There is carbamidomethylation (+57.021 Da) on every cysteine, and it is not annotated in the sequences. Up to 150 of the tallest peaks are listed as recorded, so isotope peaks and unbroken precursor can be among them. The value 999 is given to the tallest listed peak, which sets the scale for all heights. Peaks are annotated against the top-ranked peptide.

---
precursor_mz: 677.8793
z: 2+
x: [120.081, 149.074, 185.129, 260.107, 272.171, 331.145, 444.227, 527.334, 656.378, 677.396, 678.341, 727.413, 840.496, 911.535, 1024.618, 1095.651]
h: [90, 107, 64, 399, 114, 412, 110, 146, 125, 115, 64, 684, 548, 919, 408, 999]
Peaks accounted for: y2 +PR = 272.171; y5 +AAL = 527.334; y6 +E = 656.378; y7 +A = 727.413; y8 +L = 840.496; y9 +A = 911.535; y10 +L = 1024.618; y11 +A = 1095.651; b2 +MQ = 260.107; b3 +A = 331.145; b4 +L = 444.227; int AL = 185.129
What it could be:
1. MQALALAEAALPR (99%)
Molecular formula: C59H103N17O17S | Calculated monoisotopic mass: 1353.7439 Da | Matched intensity: 93% | Bond coverage: 8 of 12 | Stretches of unproven order: M1-Q2, A9-L11, P12-R13

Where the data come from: The study's record names Spodoptera frugiperda and Trichoplusia ni. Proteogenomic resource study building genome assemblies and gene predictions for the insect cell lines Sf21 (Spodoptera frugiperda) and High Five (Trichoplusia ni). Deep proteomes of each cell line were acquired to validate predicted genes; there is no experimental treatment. Digestion: trypsin. The software merged each recognised isotope cluster into one peak at charge 1.